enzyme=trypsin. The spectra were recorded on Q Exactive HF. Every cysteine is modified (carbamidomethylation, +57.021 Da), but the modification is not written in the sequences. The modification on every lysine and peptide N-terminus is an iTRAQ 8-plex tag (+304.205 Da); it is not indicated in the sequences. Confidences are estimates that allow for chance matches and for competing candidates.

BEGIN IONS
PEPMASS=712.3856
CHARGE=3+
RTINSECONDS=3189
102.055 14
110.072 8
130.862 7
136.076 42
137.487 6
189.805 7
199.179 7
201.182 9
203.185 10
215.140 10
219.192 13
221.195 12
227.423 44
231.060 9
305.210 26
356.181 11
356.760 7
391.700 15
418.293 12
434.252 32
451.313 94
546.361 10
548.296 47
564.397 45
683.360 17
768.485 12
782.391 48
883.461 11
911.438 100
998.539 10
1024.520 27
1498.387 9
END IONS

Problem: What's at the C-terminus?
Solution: Lysine (K).

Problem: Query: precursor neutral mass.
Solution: Take the m/z, subtract 1.00728, multiply what remains by 3, and you get 2134.135 Da.

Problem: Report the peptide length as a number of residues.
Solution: 13 residues long.

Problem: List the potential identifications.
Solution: ENYAELLDDGFLK
Match probability: 99%

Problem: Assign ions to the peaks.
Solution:
- 102.055: Imm-E
- 136.076: Imm-Y
- 231.060: int(DD)
- 305.210: intact tag
- 434.252: b(1)
- 451.313: y(1)
- 548.296: b(2)
- 564.397: y(2)
- 683.360: a(3)
- 768.485: y(4)
- 782.391: b(4)
- 911.438: b(5)
- 998.539: y(6)
- 1024.520: b(6)